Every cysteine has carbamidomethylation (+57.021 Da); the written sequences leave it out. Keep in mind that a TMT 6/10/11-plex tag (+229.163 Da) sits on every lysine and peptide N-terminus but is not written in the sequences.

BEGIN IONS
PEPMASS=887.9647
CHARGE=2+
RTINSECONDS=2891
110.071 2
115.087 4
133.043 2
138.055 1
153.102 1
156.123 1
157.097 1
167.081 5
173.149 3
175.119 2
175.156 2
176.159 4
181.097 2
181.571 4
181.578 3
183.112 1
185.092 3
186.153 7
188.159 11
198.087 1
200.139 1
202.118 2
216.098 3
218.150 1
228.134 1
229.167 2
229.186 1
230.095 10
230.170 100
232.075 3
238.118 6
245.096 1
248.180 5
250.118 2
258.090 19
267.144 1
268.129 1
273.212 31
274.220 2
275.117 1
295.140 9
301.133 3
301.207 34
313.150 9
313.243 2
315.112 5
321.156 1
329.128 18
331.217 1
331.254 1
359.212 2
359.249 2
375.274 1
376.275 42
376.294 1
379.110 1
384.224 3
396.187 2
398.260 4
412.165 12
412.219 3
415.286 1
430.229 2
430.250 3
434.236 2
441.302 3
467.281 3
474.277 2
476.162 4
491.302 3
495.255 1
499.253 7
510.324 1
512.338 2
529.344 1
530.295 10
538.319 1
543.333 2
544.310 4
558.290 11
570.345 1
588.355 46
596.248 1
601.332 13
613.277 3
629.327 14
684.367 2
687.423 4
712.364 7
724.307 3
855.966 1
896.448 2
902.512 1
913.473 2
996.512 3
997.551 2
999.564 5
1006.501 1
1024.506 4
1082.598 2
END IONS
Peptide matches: {"APCAM(ox)PSQVPDK": "99%"}
Molecular formula: C70[13C]8H129N17[15N]2O23S2
Monoisotopic mass: 1773.9159 Da
Precursor error: -0.6 ppm
Share of listed intensity explained: 65%
Bonds covered: 10 of 11
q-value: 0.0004
From protein: Astrotactin-1 (Astn1, Q61137)
Protein positions: 1099-1110
Measured neutral mass: 1773.915 Da
Interpreted peaks:
133.043: Imm-C(cam)
230.170: whole tag
273.212: a1
295.140: internal PSQ-18
301.207: b1
313.150: internal PSQ
329.128: internal PCA
359.249: y1-17
376.275: y1
379.110: internal CAM(ox)
398.260: b2
412.219: internal PSQV
474.277: y2-17
476.162: internal PCAM(ox)
491.302: y2
530.295: a3
558.290: b3
570.345: y3-18
588.355: y3
601.332: a4
629.327: b4
687.423: y4
712.364: b5-64
855.966: p-64(2+)
896.448: b7-64
902.512: y6
999.564: y7
1024.506: b8-64
1082.598: y8-64

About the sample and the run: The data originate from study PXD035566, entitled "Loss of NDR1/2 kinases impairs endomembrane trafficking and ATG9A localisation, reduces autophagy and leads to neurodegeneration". The material is from Mus musculus. Conditions of this sample: strain: C57BL/6J background; material: hippocampus; time: postnatal day 20; extract: total proteome (phospho-enrichment flow-through), high-pH reversed-phase fraction; tmt mix: 5 control and 5 Ndr1/2 double knockout hippocampi; fraction: high-pH fraction 4. Proteins were proteolysed with trypsin. Instrument = Orbitrap Eclipse; fragmentation = HCD.